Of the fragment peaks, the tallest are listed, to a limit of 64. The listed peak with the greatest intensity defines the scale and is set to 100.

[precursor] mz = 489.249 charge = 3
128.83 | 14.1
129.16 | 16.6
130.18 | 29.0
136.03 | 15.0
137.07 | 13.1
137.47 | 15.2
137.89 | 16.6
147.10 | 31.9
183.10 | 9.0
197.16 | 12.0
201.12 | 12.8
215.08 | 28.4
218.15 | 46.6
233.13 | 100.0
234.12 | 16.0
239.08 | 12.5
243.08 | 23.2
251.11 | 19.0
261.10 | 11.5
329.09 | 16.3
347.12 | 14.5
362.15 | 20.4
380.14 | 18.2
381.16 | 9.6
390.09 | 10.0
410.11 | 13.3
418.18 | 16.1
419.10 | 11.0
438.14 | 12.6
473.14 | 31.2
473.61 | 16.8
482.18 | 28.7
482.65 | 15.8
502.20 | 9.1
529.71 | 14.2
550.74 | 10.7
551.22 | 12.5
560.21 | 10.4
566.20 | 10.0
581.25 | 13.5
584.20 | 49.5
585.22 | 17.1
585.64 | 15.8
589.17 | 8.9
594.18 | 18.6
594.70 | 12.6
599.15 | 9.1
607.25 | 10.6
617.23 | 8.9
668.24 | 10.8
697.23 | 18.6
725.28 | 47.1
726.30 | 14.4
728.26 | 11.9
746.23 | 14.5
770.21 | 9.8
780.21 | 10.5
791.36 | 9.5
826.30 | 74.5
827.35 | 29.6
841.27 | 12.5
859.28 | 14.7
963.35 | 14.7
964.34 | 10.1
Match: FIELHTGSYAEAK (confident, 99%)
Formula: C67H100N16O21
Monoisotopic mass: 1464.7249 Da
Matched intensity: 48%
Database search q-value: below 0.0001
Protein: Pyridoxine 5'-phosphate synthase (pdxJ, Q10X41)
Position in protein: 149-161
Stretches of unproven order: F1-I2
Fragment ions:
128.83 | 14.1 "unknown"
129.16 | 16.6 "unknown"
130.18 | 29.0 "unknown"
136.03 | 15.0 "immonium Y"
137.07 | 13.1 "unknown"
137.47 | 15.2 "unknown"
137.89 | 16.6 "unknown"
147.10 | 31.9 "y1"
183.10 | 9.0 "unknown"
197.16 | 12.0 "unknown"
201.12 | 12.8 "y2-NH3"
215.08 | 28.4 "unknown"
218.15 | 46.6 "y2"
233.13 | 100.0 "a2"
234.12 | 16.0 "unknown"
239.08 | 12.5 "unknown"
243.08 | 23.2 "b2-H2O"
251.11 | 19.0 "unknown"
261.10 | 11.5 "b2"
329.09 | 16.3 "unknown"
347.12 | 14.5 "y3"
362.15 | 20.4 "a3 or b6-H2O++"
380.14 | 18.2 "unknown"
381.16 | 9.6 "unknown"
390.09 | 10.0 "b3"
410.11 | 13.3 "unknown"
418.18 | 16.1 "y4"
419.10 | 11.0 "unknown"
438.14 | 12.6 "unknown"
473.14 | 31.2 "y9-H2O++"
473.61 | 16.8 "unknown"
482.18 | 28.7 "y9++"
482.65 | 15.8 "unknown"
502.20 | 9.1 "unknown"
529.71 | 14.2 "unknown"
550.74 | 10.7 "unknown"
551.22 | 12.5 "unknown"
560.21 | 10.4 "b10++"
566.20 | 10.0 "unknown"
581.25 | 13.5 "y5"
584.20 | 49.5 "unknown"
585.22 | 17.1 "unknown"
585.64 | 15.8 "unknown"
589.17 | 8.9 "unknown"
594.18 | 18.6 "unknown"
594.70 | 12.6 "unknown"
599.15 | 9.1 "unknown"
607.25 | 10.6 "unknown"
617.23 | 8.9 "unknown"
668.24 | 10.8 "y6"
697.23 | 18.6 "unknown"
725.28 | 47.1 "y7"
726.30 | 14.4 "y7 isotope"
728.26 | 11.9 "unknown"
746.23 | 14.5 "unknown"
770.21 | 9.8 "unknown"
780.21 | 10.5 "unknown"
791.36 | 9.5 "unknown"
826.30 | 74.5 "y8"
827.35 | 29.6 "y8 isotope"
841.27 | 12.5 "unknown"
859.28 | 14.7 "unknown"
963.35 | 14.7 "y9"
964.34 | 10.1 "y9 isotope"

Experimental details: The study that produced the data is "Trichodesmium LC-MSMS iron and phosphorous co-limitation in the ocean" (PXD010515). Source organism: Trichodesmium erythraeum IMS101. Conditions of this sample: strain: IMS101. The digesting enzyme was trypsin. Data were collected on Orbitrap Fusion. MS2 resolution: low (0.5 m/z tolerance).